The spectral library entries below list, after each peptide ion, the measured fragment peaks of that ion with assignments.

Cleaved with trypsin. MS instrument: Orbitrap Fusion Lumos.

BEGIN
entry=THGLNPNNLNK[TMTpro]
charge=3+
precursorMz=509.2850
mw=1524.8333
211.119  8 <a2>,
212.103  17 <internal NP>,
226.812  15,
226.827  42,
230.170  10,
239.113  29 <b2>,
268.442  4,
272.172  10,
296.135  12 <b3>,
305.215  28 <whole tag>,
309.119  26,
323.224  13,
326.145  14 <internal NPN>,
345.171  13,
361.229  7,
373.746  9,
377.182  13,
381.225  7 <a4>,
388.289  23,
409.219  21 <b4>,
409.738  30,
422.211  16 <internal HGLN>,
424.705  9 <b8++>,
450.212  8,
451.320  60 <y1>,
452.760  7,
461.305  8,
477.247  12,
478.241  17,
505.251  8 <b5-H2O>,
506.235  10 <b5-NH3>,
523.261  82 <b5>,
548.336  15 <y2-NH3>,
565.364  100 <y2>,
588.372  5,
677.185  4,
678.448  7 <y3>,
711.107  5,
734.355  14 <b7>,
745.489  6,
831.373  8 <b8-NH3>,
848.400  17 <b8>,
856.461  6,
858.400  11,
862.484  6,
932.514  6,
1155.899  6
END
Probability: 99%

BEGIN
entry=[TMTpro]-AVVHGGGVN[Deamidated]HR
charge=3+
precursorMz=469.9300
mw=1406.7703
110.071  42 <immonium H>,
175.119  16 <y1>,
205.610  5,
207.125  5,
226.812  19,
226.828  41,
275.274  5,
312.178  100 <y2>,
356.227  12 <b4++>,
376.252  20 <b1>,
390.301  5,
409.292  6,
413.251  6 <b6++>,
438.763  7,
441.759  16 <b7++>,
447.327  8 <a2>,
460.769  8,
475.320  67 <b2>,
477.295  7,
523.224  12,
546.394  10 <a3>,
548.806  11 <b9++>,
574.389  49 <b3>,
640.312  9 <y6>,
697.337  17 <y7>,
745.436  9,
777.401  11,
1015.325  6,
1047.263  7,
1142.307  5,
1155.835  5,
1390.881  7
END
Probability: 98%

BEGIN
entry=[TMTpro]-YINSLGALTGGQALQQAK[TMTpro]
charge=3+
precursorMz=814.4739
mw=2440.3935
215.139  5 <internal LT>,
226.822  66,
230.170  8,
232.255  4,
240.097  7,
242.150  10 <internal LQ>,
243.108  6 <internal GGQ>,
257.124  10 <internal QQ>,
266.814  3,
305.215  10 <whole tag>,
314.146  12 <internal GGQA>,
323.224  6,
344.155  15 <internal TGGQ>,
377.724  9,
380.737  19,
382.207  7,
382.716  14,
391.723  14,
404.282  9,
439.259  22,
448.264  10,
451.320  84 <y1>,
467.769  9,
468.276  24 <b1>,
476.774  94,
508.340  5,
512.293  43,
519.307  9,
522.357  100 <y2>,
568.837  8,
581.362  29 <b2>,
585.295  6,
610.354  9,
619.360  23,
632.399  15,
633.391  30 <y3-NH3>,
638.863  7,
650.415  67 <y3>,
695.403  30 <b3>,
760.462  10 <y4-H2O>,
761.447  34 <y4-NH3>,
764.426  14 <b4-H2O>,
766.920  9,
775.926  28,
776.430  30,
778.472  47 <y4>,
782.436  60 <b4>,
867.527  5 <a5>,
868.526  7,
877.511  13 <b5-H2O>,
882.543  6,
891.559  35 <y5>,
895.520  31 <b5>,
952.541  43 <b6>,
962.597  11 <y6>,
995.576  6,
1023.579  81 <b7>,
1136.663  34 <b8>,
1204.699  6 <y9>,
1205.692  7,
1224.753  5,
1237.705  10 <b9>,
1238.715  12 <b9 13C>,
1276.721  4 <b10-H2O>,
1294.716  5,
1305.756  6 <y10>,
1351.766  5 <b11>,
1352.754  7,
1455.886  4,
1466.893  18,
1470.885  14,
1472.908  11,
1479.817  5 <b12>,
1551.853  8
END
Probability: 99%